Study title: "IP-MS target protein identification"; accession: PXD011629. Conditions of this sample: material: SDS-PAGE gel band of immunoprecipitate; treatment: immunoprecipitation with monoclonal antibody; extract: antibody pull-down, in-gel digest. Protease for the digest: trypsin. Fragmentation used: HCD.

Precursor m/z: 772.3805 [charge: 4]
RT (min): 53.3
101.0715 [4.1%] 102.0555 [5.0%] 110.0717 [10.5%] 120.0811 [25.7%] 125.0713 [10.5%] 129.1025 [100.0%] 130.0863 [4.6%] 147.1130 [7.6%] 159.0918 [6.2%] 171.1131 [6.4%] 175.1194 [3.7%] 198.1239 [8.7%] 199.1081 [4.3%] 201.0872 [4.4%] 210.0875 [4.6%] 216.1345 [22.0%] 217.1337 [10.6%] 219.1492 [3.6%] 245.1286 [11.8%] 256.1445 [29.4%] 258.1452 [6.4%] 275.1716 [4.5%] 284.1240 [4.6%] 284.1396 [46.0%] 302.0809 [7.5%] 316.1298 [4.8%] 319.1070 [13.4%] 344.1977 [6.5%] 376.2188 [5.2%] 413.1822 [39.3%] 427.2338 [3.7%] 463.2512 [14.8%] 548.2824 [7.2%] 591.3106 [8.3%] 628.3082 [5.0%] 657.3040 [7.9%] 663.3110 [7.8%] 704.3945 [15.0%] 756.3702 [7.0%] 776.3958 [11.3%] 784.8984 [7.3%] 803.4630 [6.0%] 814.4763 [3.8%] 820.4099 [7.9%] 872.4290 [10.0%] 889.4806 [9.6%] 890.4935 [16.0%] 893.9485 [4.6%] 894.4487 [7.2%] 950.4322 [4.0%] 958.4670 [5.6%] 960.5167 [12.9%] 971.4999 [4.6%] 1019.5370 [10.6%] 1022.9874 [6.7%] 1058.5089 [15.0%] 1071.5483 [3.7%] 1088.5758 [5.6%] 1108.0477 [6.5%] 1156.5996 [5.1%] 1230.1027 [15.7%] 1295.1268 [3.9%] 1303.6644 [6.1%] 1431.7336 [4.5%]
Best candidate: SKPWEPFVAEEFAHQFHESVLQSTQK
Reliability: 0.99
Close rivals: none close
Modifications: none; Molecular formula: C142H204N36O42; Calculated monoisotopic mass: 3085.4934 Da; Error: -0.2 ppm; Bonds covered: 21 of 25; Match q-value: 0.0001; Observed mass: 3085.493 Da; Order not fixed by the main ion series: S1-K2, P3-E5, P6-F7
Interpreted peaks: 101.0715 imm Q | 102.0555 imm E | 110.0717 imm H | 120.0811 imm F | 129.1025 y1-H2O | 130.0863 y1-NH3 | 147.1130 y1 | 159.0918 imm W | 171.1131 int(VA) | 198.1239 b2-H2O | 199.1081 b2-NH3 | 201.0872 int(AE) | 216.1345 b2 | 217.1337 int(PF-CO) | 245.1286 int(PF) | 256.1445 int(PW-CO) | 258.1452 y2-NH3 | 275.1716 y2 | 284.1396 int(PW) | 316.1298 int(WE) | 344.1977 int(PFV) | 376.2188 y3 | 413.1822 int(PWE) | 463.2512 y4 | 591.3106 y5 | 628.3082 b5 | 657.3040 int(PWEPF) | 704.3945 y6 | 756.3702 int(PWEPFV) | 784.8984 y13++ | 803.4630 y7 | 820.4099 y14++ | 872.4290 b7 | 890.4935 y8 | 893.9485 y15++ | 894.4487 y15++ isotope | 958.4670 y16++ | 971.4999 b8 | 1019.5370 y9 | 1022.9874 y17++ | 1058.5089 y18++ | 1108.0477 y19++ | 1156.5996 y10 | 1230.1027 y21++ | 1303.6644 y11 | 1431.7336 y12